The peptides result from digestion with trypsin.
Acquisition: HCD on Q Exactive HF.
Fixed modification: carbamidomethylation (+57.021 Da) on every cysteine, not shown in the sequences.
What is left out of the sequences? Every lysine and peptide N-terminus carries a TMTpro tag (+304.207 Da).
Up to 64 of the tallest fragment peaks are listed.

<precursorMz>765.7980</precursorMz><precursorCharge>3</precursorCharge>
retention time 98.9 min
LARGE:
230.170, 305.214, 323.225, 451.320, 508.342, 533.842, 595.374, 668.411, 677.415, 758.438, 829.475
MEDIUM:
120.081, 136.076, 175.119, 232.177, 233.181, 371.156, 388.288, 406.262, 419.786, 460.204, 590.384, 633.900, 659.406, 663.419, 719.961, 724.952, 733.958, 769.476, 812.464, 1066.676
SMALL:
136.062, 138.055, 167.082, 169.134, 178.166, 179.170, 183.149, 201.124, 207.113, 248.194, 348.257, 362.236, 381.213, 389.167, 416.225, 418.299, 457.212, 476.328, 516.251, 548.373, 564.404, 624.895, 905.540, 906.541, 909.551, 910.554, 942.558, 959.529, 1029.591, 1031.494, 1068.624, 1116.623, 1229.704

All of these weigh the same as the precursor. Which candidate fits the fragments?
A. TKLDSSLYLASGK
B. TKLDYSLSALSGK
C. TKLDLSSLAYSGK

TKLDLSSLAYSGK, labeled C. Compare the matched b and y ions: 11 for A, 9 for B and 19 for C.

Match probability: 99%
Identified fragments: 136.076 -> imm(Y), 201.124 -> int LS, 305.214 -> tag ion, 406.262 -> b1, 419.786 -> b2++, 451.320 -> y1, 476.328 -> b3++, 508.342 -> y2, 533.842 -> b4++, 590.384 -> b5++, 595.374 -> y3, 624.895 -> b6-H2O++, 633.900 -> b6++, 668.411 -> b7-H2O++, 677.415 -> b7++, 724.952 -> b8-H2O++, 733.958 -> b8++, 758.438 -> y4, 769.476 -> b9++, 829.475 -> y5, 942.558 -> y6, 1029.591 -> y7, 1066.676 -> b4, 1116.623 -> y8, 1229.704 -> y9